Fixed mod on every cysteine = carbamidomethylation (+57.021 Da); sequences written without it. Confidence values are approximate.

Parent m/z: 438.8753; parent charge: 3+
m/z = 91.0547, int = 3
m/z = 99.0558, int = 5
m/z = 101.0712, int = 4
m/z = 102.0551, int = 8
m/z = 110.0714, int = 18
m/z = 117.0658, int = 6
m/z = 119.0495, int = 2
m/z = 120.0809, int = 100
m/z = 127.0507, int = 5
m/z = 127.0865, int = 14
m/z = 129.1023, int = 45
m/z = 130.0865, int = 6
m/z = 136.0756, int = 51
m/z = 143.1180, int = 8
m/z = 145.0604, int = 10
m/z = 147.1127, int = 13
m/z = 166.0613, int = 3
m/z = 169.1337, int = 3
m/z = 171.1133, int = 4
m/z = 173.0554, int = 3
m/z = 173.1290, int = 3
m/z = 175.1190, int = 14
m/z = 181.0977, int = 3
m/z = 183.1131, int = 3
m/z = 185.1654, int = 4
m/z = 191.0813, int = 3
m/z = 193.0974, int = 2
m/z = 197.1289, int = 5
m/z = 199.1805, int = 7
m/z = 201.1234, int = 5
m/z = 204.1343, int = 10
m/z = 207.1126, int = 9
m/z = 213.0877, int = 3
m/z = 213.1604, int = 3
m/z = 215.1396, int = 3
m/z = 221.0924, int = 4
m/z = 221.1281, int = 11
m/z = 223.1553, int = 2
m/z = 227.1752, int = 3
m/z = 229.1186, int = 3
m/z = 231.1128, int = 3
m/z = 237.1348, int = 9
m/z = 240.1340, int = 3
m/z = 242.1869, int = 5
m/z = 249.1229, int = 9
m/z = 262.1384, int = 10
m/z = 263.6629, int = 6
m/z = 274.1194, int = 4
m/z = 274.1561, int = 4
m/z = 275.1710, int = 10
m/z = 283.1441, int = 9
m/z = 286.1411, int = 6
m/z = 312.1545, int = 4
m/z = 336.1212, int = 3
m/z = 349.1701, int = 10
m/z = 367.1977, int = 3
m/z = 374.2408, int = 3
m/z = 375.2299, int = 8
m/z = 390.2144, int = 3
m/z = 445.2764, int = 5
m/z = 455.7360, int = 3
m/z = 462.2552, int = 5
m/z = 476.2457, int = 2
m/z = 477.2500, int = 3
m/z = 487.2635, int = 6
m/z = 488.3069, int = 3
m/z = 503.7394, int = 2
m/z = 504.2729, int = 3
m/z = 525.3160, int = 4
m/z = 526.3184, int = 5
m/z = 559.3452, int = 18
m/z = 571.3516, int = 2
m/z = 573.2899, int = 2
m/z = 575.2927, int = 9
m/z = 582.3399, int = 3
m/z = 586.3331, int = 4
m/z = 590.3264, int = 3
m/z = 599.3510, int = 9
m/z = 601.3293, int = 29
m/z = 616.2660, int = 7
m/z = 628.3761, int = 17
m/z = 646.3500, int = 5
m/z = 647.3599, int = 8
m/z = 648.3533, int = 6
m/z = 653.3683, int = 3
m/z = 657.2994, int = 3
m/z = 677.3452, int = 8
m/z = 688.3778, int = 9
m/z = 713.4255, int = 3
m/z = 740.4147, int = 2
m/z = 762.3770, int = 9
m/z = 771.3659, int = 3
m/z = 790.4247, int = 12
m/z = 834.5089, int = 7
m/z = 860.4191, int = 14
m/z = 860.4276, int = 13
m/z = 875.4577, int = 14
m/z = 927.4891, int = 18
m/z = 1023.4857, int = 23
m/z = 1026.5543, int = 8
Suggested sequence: GSFYGDLHAYGK
Confidence in the match: 0.99
Could also be: none close
Modifications: none | Elemental formula: C61H83N15O18 | Monoisotopic mass: 1313.6041 Da | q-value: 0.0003 | Residues the ladder does not order: G1-S2, G5-D6, H8-A9
Identified fragments: 110.0714 = imm(H); 117.0658 = a2+; 120.0809 = imm(F); 127.0507 = b2-H2O+; 129.1023 = y1-H2O+; 130.0865 = y1-NH3+; 136.0756 = imm(Y); 145.0604 = b2+; 147.1127 = y1+; 204.1343 = y2+; 274.1194 = b3-H2O+; 286.1411 = internal-GDL; 336.1212 = internal-YGD; 367.1977 = y3+; 503.7394 = y9-NH3++; 575.2927 = y5+; 688.3778 = y6+; 860.4276 = y8+; 1023.4857 = y9+

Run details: The sample analysed here came from Pseudomonas aeruginosa BWHPSA046. The sample: strain: PAO1; material: total cell lysate; extract: streptavidin enrichment of desthiobiotin-clicked proteins. Proteolysis: trypsin. Spectrometer: Q Exactive Plus. Peaks come from MaxQuant's processed lists, in which most multiply charged fragments are given as 1+.